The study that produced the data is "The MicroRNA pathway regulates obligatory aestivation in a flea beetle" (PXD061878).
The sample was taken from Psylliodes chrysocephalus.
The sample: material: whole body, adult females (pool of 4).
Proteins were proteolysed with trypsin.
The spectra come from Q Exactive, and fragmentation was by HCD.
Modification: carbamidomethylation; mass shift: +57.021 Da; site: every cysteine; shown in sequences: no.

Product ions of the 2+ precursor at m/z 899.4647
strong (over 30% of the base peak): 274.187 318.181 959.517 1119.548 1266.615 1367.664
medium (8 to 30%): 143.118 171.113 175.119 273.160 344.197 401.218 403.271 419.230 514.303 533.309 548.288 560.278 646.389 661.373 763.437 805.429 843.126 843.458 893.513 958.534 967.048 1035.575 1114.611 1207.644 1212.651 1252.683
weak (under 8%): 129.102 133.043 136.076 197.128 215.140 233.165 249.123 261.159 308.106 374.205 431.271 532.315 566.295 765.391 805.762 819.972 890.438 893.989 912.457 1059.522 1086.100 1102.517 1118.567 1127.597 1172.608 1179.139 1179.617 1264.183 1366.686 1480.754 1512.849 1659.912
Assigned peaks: 175.119 y1 +R; 274.187 y2 +V; 533.309 y5 +GTT; 646.389 y6 +L; 959.517 y9 +PTN(deam); 1119.548 y10 +C; 560.278 y10++; 1266.615 y11 +F; 1367.664 y12 +T; 1480.754 y13 +L; 171.113 b2 +LG; 318.181 b3 +F; 532.315 b5 +LT; 1102.517 y10-NH3; 514.303 b5-H2O; 661.373 b6-H2O; 143.118 a2; 197.128 int LT-H2O; 215.140 int LT; 233.165 int FL-CO; 249.123 int TF; 261.159 int FL; 308.106 int FC; 419.230 int GFLT; 133.043 imm. C(cam)
Candidate sequences: {"LGFLTFCPTN(deam)LGTTVR": "95%"}
Molecular formula: C81H128N20O24S
Calculated monoisotopic mass: 1796.9131 Da
Precursor error: +1.0 ppm
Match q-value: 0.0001
Protein's organism: Psylliodes chrysocephalus
Precursor neutral mass: 1796.915 Da
Order taken from the database: L1-G2, P8-N10, G12-T14